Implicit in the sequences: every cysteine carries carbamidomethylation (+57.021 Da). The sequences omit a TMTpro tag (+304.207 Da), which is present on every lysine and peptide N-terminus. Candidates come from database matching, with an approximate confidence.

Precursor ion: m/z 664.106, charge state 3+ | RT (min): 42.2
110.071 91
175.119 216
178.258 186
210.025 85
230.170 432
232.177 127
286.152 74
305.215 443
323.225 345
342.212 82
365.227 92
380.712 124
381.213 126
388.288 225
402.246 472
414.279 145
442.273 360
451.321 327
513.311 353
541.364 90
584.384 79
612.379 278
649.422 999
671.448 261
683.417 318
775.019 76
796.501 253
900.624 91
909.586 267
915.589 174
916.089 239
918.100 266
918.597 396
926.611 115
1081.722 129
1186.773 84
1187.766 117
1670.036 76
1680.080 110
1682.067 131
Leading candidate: HAVALLKPTK
Assignment confidence: near certain, 99%
PTMs: only the fixed ones; Molecular formula: C74[13C]21H163N17[15N]6O21; Monoisotopic mass: 1989.2921 Da; Explained intensity: 51%; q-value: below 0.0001; Protein match: Ubiquinone biosynthesis monooxygenase COQ6, mitochondrial (Coq6, Q8R1S0); Organism: Mus musculus; Order taken from the database: P8-T9
Annotated peaks: 649.42 [y3]; 305.22 [tag ion]; 442.27 [b1]; 513.31 [b2]; 451.32 [y1]; 683.42 [b4]; 612.38 [b3]; 909.59 [b6]; 671.45 [b7 2+]; 796.50 [b5]; 414.28 [a1]; 1081.72 [y4]; 110.07 [immonium H]; 541.36 [y4 2+]; 342.21 [b4 2+]; 584.38 [a3]; 775.02 [y9 2+]

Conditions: The specimen is from Mus musculus. The protease used was trypsin. For these measurements the instrument was Orbitrap Fusion Lumos and fragmentation was done by HCD.